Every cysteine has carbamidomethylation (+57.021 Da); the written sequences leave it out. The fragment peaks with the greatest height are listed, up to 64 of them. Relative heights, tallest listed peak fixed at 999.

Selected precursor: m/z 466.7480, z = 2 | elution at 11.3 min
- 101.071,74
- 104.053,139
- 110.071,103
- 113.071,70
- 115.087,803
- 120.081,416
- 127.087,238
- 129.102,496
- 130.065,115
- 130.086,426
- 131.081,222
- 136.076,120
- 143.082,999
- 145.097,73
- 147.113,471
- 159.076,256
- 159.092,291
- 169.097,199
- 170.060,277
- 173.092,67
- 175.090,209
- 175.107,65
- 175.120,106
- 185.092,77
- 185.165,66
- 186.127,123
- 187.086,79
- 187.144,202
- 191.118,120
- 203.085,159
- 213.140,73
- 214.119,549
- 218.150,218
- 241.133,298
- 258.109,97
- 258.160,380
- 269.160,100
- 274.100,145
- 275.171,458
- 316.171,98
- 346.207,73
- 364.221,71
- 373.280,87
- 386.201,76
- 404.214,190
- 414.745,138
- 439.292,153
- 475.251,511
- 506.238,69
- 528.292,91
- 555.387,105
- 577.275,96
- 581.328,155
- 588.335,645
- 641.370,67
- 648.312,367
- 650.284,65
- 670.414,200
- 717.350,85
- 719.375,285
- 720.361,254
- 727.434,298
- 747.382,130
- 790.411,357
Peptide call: AAAMIAEGAK - 0.99
Chemical formula: C39H69N11O13S | Calculated monoisotopic mass: 931.4797 Da | Bond coverage: 8 of 9 | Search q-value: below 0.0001 | Organism: Chlamydomonas reinhardtii | Neutral mass: 931.481 Da | Stretches of unproven order: none
Peak assignments: 104.05 [Imm-M]; 115.09 [a2]; 129.10 [y1-H2O]; 130.09 [y1-NH3]; 143.08 [b2]; 147.11 [y1]; 175.09 [int AM-CO]; 203.09 [int AM]; 214.12 [b3]; 218.15 [y2]; 258.11 [int AEG]; 275.17 [y3]; 316.17 [int AMI]; 386.20 [y4-H2O]; 404.21 [y4]; 475.25 [y5]; 588.34 [y6]; 719.38 [y7]; 790.41 [y8]
Another precursor seems to contribute: WVAACAGAK/2 at m/z 467.23, with 346.21 [y4]; 506.24 [y5]; 577.28 [y6]; 648.31 [y7]; 747.38 [y8]

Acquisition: Source species: Chlamydomonas reinhardtii. Conditions of this sample: strain: 21gr (CC-1690, mt+); genotype: wild type; material: cilia. Proteins were subjected to digestion with trypsin. Which instrument and fragmentation? Q Exactive HF and HCD.